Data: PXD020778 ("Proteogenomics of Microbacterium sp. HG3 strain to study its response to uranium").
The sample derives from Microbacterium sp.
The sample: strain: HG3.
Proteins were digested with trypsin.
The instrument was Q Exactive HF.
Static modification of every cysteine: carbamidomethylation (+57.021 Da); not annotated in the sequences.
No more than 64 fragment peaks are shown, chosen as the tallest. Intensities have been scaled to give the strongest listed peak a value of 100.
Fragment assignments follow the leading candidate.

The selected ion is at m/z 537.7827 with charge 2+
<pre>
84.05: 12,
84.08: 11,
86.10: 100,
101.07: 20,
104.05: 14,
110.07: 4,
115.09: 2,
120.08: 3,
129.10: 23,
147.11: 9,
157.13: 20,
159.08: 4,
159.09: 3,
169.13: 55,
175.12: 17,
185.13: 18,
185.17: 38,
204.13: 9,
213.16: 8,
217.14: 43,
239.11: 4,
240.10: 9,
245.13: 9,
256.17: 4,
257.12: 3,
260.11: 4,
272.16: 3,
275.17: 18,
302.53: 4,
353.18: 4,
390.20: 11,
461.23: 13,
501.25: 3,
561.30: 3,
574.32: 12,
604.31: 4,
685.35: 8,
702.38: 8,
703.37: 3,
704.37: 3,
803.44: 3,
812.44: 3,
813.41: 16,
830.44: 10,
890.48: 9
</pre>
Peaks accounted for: 86.10 immonium L/I | 217.14 a2 | 129.10 y1-18 | 157.13 int(LA-28) | 101.07 immonium Q | 275.17 y3 | 185.13 int(LA) | 813.41 y8-17 | 104.05 immonium M | 461.23 y5 | 574.32 y6 | 84.05 immonium Q-17 | 390.20 y4 | 84.08 immonium K-17 | 830.44 y8 | 204.13 y2 | 245.13 b2 | 147.11 y1 | 702.38 y7 | 685.35 y7-17 | 260.11 int(MQ) | 812.44 y8-18 | 257.12 int(QQ) | 501.25 b4
Rank 1: LMQQLADAGK
How sure: 0.99
Alternative assignments: none
Chemical formula: C45H79N13O15S | Monoisotopic mass: 1073.5539 Da | Intensity explained: 68% | Bonds covered: 8 of 9 | Protein: Sugar ABC transporter ATP-binding protein (NMQ05_16050, A0ACD4B5C2) | Protein positions: 440-449 | Neutral mass: 1073.551 Da | Order not fixed by the main ion series: L1-M2